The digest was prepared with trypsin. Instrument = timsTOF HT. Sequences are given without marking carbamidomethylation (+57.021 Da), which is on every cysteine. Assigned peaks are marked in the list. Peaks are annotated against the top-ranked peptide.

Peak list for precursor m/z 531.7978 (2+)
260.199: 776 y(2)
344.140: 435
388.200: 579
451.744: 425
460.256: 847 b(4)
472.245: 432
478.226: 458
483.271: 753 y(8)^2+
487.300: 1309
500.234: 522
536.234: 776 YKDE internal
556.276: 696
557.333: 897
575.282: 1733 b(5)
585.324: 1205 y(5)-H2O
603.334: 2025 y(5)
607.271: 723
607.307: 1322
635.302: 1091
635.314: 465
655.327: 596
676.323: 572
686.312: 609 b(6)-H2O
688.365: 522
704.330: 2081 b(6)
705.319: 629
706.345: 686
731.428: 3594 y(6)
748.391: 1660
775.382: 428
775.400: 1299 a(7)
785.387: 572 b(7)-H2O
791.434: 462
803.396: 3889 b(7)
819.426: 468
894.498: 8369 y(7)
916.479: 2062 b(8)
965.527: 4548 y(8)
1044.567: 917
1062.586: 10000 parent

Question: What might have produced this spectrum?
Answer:
1. PAYKDEVLK (99%)

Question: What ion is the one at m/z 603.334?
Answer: m/z: 603.334 | Ion: y(5) | Description: the last 5 residues (DEVLK), charge 1+

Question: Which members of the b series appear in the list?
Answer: b4, b5, b6, b7 and b8.

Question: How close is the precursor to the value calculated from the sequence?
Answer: Calculation gives m/z 531.7951, hence an error of +5.0 ppm.